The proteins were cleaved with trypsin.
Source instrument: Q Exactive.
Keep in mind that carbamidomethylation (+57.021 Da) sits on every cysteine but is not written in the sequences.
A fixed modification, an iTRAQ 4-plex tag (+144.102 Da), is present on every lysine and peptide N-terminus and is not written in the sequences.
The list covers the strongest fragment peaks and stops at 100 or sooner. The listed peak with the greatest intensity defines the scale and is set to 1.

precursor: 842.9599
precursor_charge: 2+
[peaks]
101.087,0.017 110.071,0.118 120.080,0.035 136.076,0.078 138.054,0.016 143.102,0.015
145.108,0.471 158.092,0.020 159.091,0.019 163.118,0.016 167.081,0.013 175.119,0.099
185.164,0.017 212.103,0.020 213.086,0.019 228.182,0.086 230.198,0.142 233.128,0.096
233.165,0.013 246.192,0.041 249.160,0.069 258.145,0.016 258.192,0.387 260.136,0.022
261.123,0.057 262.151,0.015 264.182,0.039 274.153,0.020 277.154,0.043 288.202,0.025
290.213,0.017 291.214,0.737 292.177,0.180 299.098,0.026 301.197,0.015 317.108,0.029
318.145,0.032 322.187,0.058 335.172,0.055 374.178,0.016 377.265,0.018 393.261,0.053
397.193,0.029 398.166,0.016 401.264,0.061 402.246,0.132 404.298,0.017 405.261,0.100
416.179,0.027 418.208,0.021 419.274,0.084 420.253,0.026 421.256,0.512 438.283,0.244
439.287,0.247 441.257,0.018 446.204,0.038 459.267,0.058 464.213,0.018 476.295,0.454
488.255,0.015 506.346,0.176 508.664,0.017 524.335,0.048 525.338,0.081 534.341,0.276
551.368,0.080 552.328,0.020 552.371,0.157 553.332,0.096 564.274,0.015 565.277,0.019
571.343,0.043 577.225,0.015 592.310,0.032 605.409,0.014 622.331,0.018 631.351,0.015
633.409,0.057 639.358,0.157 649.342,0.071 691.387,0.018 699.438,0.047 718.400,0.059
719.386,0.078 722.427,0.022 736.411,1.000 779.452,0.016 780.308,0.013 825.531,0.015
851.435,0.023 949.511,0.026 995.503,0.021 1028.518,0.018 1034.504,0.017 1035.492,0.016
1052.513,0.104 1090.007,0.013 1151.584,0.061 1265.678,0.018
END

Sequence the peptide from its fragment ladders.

The 2+ precursor ion, m/z 842.9599, has neutral mass 1683.905 Da.

The y ions, taken from the C-terminus, build up from water plus a proton (19.018):
y1 291.214: +272.196 = K(+144.10)
y2 419.274: +128.060 = Q
y3 476.295: +57.021 = G
y4 639.358: +163.063 = Y
y5 736.411: +97.053 = P
y6 851.435: +115.024 = D
y? 1052.513: +201.078 = tentatively N + S, order unknown
y? 1151.584: +99.071 = V
End of the y ladder to MH+: 533.33 = a gap, not read here

b series, N-terminal end first, starting from the mass of a proton (1.007):
b1 258.192: +257.185 = L/I with the terminal +144.10
b2 421.256: +163.064 = Y
b3 534.341: +113.085 = L/I
b4 633.409: +99.068 = V
b? 949.511: +316.102 = a gap, not read here

These steps get as far as LYLV[gap 201.078]DPYGQK, leaving the gaps open. Mass does not tell L from I, so L stands for either.

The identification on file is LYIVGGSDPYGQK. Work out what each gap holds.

The gap of 201.078 is GGS, calculated 201.075.
The whole peptide comes to 1683.908 Da, against 1683.905 measured.

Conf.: 0.99
Peak annotations: [(136.08, "imm Y"), (145.11, "intact tag"), (213.09, "DP internal"), (230.20, "a(1)"), (233.13, "PY-CO internal"), (249.16, "YI-CO internal"), (258.19, "b(1)"), (261.12, "PY internal"), (277.15, "YI internal"), (291.21, "y(1)"), (317.11, "GGSD internal"), (318.15, "PYG internal"), (393.26, "a(2)"), (401.26, "y(2)-H2O"), (402.25, "y(2)-NH3"), (419.27, "y(2)"), (421.26, "b(2)"), (446.20, "PYGQ internal"), (459.27, "y(3)-NH3"), (476.30, "y(3)"), (506.35, "a(3)"), (534.34, "b(3)"), (622.33, "y(4)-NH3"), (633.41, "b(4)"), (639.36, "y(4)"), (719.39, "y(5)-NH3"), (736.41, "y(5)"), (851.44, "y(6)"), (949.51, "b(8)"), (1034.50, "y(9)-H2O"), (1035.49, "y(9)-NH3"), (1052.51, "y(9)"), (1151.58, "y(10)")]